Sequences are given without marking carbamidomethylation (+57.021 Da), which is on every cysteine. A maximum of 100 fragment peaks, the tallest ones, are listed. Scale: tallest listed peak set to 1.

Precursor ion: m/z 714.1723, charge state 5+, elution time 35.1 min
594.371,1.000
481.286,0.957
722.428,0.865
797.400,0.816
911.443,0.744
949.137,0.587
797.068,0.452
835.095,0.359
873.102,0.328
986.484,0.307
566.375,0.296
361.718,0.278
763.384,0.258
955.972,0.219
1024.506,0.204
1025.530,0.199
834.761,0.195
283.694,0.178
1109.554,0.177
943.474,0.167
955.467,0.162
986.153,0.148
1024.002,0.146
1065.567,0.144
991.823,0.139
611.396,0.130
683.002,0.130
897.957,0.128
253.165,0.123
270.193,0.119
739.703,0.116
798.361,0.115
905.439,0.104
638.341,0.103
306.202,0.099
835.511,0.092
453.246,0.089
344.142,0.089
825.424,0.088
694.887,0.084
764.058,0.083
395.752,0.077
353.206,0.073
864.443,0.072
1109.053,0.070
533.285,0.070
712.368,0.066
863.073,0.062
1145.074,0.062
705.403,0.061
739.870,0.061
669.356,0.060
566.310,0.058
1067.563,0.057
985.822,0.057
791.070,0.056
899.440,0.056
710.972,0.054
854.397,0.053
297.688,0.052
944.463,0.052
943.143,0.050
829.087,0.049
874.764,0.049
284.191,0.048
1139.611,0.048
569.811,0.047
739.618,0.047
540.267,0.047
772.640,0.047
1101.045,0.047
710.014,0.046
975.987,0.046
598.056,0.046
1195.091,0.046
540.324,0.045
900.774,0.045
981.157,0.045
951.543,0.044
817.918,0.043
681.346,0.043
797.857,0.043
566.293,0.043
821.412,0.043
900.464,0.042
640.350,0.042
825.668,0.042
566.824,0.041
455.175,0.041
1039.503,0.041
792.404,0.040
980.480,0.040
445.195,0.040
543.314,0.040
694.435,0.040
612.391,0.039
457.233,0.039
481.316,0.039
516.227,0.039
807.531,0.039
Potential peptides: {"IRPNIQLDDITAGIHN[Deamidated]NYELHLEQVEQHKK": "90%", "IRPNIQLDDITAGIHNN[Deamidated]YELHLEQVEQHKK": "5%"}
The peaks do not settle the modification site.
Modified residues: deamidation on N16; Formula: C156H248N46O50; Monoisotopic mass: 3565.8277 Da; Intensity explained: 73%; Cleavages seen: 18 of 29; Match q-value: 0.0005; Measured neutral mass: 3565.825 Da; Stretches of unproven order: I1-R2, P3-N4, G13-I14, N17-E19, E23-E26, Q27-K30
Interpreted peaks under the best match:
m/z 253.165: b2-NH3
m/z 270.193: b2
m/z 297.688: b5(2+)
m/z 344.142: internal LDD
m/z 353.206: b6-NH3(2+)
m/z 361.718: b6(2+)
m/z 453.246: internal PNIQ
m/z 481.286: b4
m/z 533.285: b9(2+)
m/z 540.324: y4
m/z 566.375: a5
m/z 569.811: y9(2+)
m/z 594.371: b5
m/z 638.341: y10(2+)
m/z 640.350: b11(2+)
m/z 683.002: y16(3+)
m/z 694.435: a6
m/z 694.887: y11(2+)
m/z 705.403: b6-NH3
m/z 722.428: b6
m/z 739.703: y18(3+)
m/z 763.384: y19(3+)
m/z 797.068: y20(3+)
m/z 797.400: y20(3+) 13C
m/z 834.761: y21(3+)
m/z 835.095: y21(3+) 13C
m/z 835.511: b7
m/z 873.102: y22(3+)
m/z 897.957: y14(2+)
m/z 911.443: y23(3+)
m/z 949.137: y24(3+)
m/z 955.467: y15(2+)
m/z 955.972: y15(2+) 13C
m/z 991.823: y25(3+)
m/z 1024.002: y16(2+)
m/z 1024.506: y16(2+) 13C
m/z 1025.530: y8
m/z 1065.567: b9
m/z 1109.053: y18(2+)
m/z 1109.554: y18(2+) 13C
m/z 1195.091: y20(2+)

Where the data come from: The origin of the sample is Flavobacterium sp. F52. Whole-cell proteomics of Flavobacterium strains grown on xyloglucan versus glucose as sole carbon source to identify the machinery for xyloglucan utilisation. Triplicate cultures were compared by label-free quantification, revealing an induced polysaccharide utilisation locus (XyGUL). Conditions of this sample: strain: DSM2064 (UW101); material: whole cells; medium: minimal A medium with glucose. Protein cleavage by trypsin. The spectra were recorded on Orbitrap Fusion.